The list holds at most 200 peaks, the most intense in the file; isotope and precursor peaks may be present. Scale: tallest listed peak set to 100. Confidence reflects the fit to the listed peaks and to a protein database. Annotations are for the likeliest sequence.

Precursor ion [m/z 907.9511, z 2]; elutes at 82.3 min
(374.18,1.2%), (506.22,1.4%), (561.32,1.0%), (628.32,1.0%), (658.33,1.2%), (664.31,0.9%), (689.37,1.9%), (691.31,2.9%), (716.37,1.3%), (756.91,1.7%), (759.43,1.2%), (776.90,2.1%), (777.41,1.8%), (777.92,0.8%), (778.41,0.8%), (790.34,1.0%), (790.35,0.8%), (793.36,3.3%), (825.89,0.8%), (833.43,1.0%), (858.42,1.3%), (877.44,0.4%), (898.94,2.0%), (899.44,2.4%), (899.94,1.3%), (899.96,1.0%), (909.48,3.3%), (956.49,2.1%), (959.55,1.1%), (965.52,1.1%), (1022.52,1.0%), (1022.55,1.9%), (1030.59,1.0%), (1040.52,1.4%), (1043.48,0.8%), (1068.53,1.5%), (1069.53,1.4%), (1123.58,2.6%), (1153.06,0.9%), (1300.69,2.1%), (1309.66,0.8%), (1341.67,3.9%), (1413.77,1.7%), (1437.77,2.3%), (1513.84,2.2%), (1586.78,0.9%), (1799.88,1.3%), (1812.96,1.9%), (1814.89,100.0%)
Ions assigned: 561.32 is y4; 689.37 is y6 +GA; 965.52 is y8 +YL; 1022.55 is y9 +G; 1123.58 is y10 +T; 1309.66 is y11 +W; 1437.77 is y12 +K; 776.90 is y13^2+ +D; 506.22 is b4; 793.36 is b6 +WT; 825.89 is y14-NH3^2+; 898.94 is p-H2O^2+; 1814.89 is p; 777.41 is y13^2+ iso1; 899.44 is p-H2O^2+ iso1; 899.94 is p-H2O^2+ iso2
Best candidate: FDDKWTGYLGAVWTR (90%)
Formula: C86H119N21O23 | Theoretical neutral mass: 1813.8788 Da | Mass error: +4.9 ppm

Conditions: Enzymatic digestion was performed using trypsin. MS instrument: timsTOF HT.